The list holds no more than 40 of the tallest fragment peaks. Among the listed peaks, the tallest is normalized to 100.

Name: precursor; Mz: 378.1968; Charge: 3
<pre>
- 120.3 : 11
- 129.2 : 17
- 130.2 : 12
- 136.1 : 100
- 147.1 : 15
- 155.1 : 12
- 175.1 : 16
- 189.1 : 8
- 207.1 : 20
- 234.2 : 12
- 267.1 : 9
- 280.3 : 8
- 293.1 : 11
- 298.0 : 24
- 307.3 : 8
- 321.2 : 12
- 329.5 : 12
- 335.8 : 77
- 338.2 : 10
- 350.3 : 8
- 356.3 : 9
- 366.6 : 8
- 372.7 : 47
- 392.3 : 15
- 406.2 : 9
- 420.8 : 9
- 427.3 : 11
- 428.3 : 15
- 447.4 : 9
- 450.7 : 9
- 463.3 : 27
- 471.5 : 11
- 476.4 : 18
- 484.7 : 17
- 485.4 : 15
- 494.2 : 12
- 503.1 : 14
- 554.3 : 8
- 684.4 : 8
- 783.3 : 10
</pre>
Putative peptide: QYIKHNDSK
How sure: 98%
PTMs: none
Chemical formula: C49H77N15O16
Theoretical neutral mass: 1131.5673 Da
Matched intensity: 50%
Backbone bonds with an ion: 6 of 8
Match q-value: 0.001
Protein: Atlastin-1 (Atl1, Q8BH66)
Species: Mus musculus
Neutral mass: 1131.569 Da
Order not shown by the fragments: Y2-K4
Interpreted peaks:
y1	147.1
y2	234.2
y3^2	175.1
y4	463.3
y8^2	503.1
b4^2	267.1
b7^2	450.7
y1-H2O	129.2
b5^2 or y8^3	335.8
precursor-H2O^3	372.7
Y immonium	136.1

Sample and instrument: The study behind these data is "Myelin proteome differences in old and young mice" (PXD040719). The sample material stems from Mus musculus. Conditions of this sample: strain: C57BL/6J; material: sciatic nerve myelin fraction (pooled nerves); extract: myelin isolated by sucrose gradient ultracentrifugation. enzyme=trypsin. Note that the data were acquired on Orbitrap Fusion Lumos with HCD fragmentation. MS2 resolution: low (0.5 m/z tolerance).